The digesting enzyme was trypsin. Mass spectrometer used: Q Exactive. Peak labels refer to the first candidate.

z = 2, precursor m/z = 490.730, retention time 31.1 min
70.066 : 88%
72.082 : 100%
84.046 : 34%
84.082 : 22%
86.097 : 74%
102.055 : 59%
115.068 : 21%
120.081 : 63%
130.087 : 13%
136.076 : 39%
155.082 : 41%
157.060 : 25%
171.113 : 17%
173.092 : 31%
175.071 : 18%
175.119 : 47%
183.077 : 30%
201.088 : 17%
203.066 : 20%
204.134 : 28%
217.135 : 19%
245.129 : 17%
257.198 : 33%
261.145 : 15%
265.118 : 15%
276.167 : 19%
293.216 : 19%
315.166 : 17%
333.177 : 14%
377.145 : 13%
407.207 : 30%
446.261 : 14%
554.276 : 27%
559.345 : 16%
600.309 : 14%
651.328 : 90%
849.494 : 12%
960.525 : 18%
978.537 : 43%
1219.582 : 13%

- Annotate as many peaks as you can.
  175.119 [y1], 276.167 [y2], 407.207 [y3], 554.276 [y4], 651.328 [y5], 201.088 [b2], 183.077 [b2-H2O], 102.055 [a1], 173.092 [a2], 217.135 [internal-PF-CO], 245.129 [internal-PF], 70.066 [imm P], 84.046 [imm E-H2O], 120.081 [imm F]

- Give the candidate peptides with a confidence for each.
  EAEPFMTR, probability 0.99

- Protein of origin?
  Pectinesterase (LOC112277422, A0A2K1IDP0, Physcomitrium patens), residues 345 to 352.

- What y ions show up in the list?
  y1, y2, y3, y4 and y5.